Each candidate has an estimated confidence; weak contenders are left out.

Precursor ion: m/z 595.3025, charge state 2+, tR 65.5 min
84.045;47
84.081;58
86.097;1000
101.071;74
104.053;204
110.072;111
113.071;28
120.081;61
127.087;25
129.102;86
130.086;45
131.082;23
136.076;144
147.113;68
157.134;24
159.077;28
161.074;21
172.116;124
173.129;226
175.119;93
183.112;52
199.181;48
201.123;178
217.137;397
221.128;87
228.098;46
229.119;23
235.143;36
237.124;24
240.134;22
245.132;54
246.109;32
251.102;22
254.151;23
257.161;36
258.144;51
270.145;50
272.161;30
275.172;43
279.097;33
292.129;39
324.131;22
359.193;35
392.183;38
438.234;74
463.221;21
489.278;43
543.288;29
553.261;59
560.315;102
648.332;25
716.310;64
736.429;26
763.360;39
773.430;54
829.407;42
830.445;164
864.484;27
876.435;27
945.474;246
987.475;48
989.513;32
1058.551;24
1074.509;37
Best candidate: MLDGGGVASGGLR
Confidence in the match: firm
Other possibilities: none
Chemical formula: C48H84N16O17S; Calculated mass: 1188.5921 Da; Precursor error: -1.4 ppm; Cleavages seen: 7 of 12; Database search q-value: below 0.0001; Protein's organism: Glycine max; Precursor neutral mass: 1188.590 Da; Stretches of unproven order: G5-V7, S9-L12
Peak identities:
84.045;47 n/a
84.081;58 n/a
86.097;1000 L/I immonium
101.071;74 n/a
104.053;204 M immonium
110.072;111 n/a
113.071;28 n/a
120.081;61 n/a
127.087;25 n/a
129.102;86 n/a
130.086;45 n/a
131.082;23 AS-CO internal
136.076;144 n/a
147.113;68 n/a
157.134;24 n/a
159.077;28 AS internal
161.074;21 n/a
172.116;124 n/a
173.129;226 n/a
175.119;93 y1
183.112;52 n/a
199.181;48 n/a
201.123;178 n/a
217.137;397 a2
221.128;87 n/a
228.098;46 n/a
229.119;23 LD internal
235.143;36 n/a
237.124;24 n/a
240.134;22 VAS-H2O internal
245.132;54 b2
246.109;32 n/a
251.102;22 n/a
254.151;23 n/a
257.161;36 n/a
258.144;51 VAS internal
270.145;50 n/a
272.161;30 n/a
275.172;43 n/a
279.097;33 n/a
292.129;39 n/a
324.131;22 n/a
359.193;35 n/a
392.183;38 n/a
438.234;74 n/a
463.221;21 n/a
489.278;43 y5
543.288;29 y6-NH3
553.261;59 n/a
560.315;102 y6
648.332;25 n/a
716.310;64 n/a
736.429;26 n/a
763.360;39 n/a
773.430;54 y9
829.407;42 n/a
830.445;164 y10
864.484;27 n/a
876.435;27 n/a
945.474;246 y11
987.475;48 n/a
989.513;32 n/a
1058.551;24 y12
1074.509;37 n/a
Probably mixed in: ISSALYDYQK/2 at m/z 594.30, with 147.113 -> y1, 201.123 -> b2, 275.172 -> y2, 359.193 -> b4, 438.234 -> y3, 553.261 -> y4, 829.407 -> y6, 987.475 -> y8, 1074.509 -> y9

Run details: The sample material stems from Glycine max. The sample: material: leaf; setting: growth chamber, vermiculite; time: 28 days after planting. Digestion protease: trypsin. Spectra were acquired on Q Exactive HF.